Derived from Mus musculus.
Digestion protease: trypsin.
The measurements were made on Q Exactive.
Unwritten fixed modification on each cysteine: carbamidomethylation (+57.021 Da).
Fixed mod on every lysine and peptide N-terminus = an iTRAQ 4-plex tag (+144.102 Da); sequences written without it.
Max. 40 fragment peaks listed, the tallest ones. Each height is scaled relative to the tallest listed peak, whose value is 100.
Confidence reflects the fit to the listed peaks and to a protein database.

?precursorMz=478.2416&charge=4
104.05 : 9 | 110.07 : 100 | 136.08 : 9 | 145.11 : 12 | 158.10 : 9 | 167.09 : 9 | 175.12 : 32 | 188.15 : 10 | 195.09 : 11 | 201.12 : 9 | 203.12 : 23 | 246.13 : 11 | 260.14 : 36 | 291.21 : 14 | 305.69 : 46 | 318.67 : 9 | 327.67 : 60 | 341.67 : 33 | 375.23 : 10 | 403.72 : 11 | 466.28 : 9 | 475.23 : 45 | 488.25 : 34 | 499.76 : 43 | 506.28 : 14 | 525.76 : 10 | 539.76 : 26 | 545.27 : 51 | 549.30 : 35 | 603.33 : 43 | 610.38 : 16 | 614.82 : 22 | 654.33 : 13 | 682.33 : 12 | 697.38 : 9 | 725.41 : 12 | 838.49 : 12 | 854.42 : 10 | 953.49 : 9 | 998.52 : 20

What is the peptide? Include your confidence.
DIDGHMVCLDKYR
Est. probability: 99%

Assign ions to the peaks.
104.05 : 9 [imm. M] | 110.07 : 100 [imm. H] | 136.08 : 9 [imm. Y] | 145.11 : 12 [cleaved tag] | 158.10 : 9 [?] | 167.09 : 9 [int(GH-CO)] | 175.12 : 32 [y1] | 188.15 : 10 [?] | 195.09 : 11 [int(GH)] | 201.12 : 9 [?] | 203.12 : 23 [?] | 246.13 : 11 [?] | 260.14 : 36 [b1] | 291.21 : 14 [?] | 305.69 : 46 [y3++] | 318.67 : 9 [?] | 327.67 : 60 [?] | 341.67 : 33 [b5++] | 375.23 : 10 [?] | 403.72 : 11 [?] | 466.28 : 9 [?] | 475.23 : 45 [?] | 488.25 : 34 [b3] | 499.76 : 43 [y6++] | 506.28 : 14 [?] | 525.76 : 10 [?] | 539.76 : 26 [?] | 545.27 : 51 [b4] | 549.30 : 35 [y7++] | 603.33 : 43 [?] | 610.38 : 16 [y3] | 614.82 : 22 [y8++] | 654.33 : 13 [a5] | 682.33 : 12 [b5] | 697.38 : 9 [?] | 725.41 : 12 [y4] | 838.49 : 12 [y5] | 854.42 : 10 [?] | 953.49 : 9 [?] | 998.52 : 20 [y6]

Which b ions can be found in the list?
b1, b3, b4 and b5.

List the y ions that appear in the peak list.
y1, y3, y4, y5, y6, y7 and y8.